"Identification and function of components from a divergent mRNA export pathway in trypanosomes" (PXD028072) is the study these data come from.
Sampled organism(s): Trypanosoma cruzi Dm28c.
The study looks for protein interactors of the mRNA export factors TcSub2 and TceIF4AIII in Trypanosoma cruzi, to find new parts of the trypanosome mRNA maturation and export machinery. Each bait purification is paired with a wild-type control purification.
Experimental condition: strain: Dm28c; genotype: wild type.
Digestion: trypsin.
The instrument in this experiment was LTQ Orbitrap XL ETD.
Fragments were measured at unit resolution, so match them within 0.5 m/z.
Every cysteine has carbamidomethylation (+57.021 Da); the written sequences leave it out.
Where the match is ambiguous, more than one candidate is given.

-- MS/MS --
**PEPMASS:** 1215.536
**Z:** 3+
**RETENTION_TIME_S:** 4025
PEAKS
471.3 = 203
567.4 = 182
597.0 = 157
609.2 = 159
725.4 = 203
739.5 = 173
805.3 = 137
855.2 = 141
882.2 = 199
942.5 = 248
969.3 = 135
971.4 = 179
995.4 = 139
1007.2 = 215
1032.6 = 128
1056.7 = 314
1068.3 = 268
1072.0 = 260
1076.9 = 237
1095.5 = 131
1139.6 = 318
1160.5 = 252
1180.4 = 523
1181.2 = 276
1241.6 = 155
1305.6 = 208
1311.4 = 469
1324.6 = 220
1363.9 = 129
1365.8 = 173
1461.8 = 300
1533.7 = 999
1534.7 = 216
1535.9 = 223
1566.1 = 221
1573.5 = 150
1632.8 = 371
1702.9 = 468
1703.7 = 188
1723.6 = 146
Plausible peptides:
  LGLSLDDEDN(+0.98)GNEEAEPAAAVPAEPVAGTSSM(+15.99)EQVD (possible, 50%)
  LGLSLDDEDNGN(+0.98)EEAEPAAAVPAEPVAGTSSM(+15.99)EQVD (unlikely, 10%)
Measured neutral mass: 3643.586 Da
Interpreted peaks under the best match:
y_9 969.3
y_11 1139.6
y_13 1365.8
y_15 1533.7
y_16 1632.8
b_16 1702.9
b_19++ 971.4
b_20++ 1007.2
b_21++ 1056.7
y_15 iso1 1534.7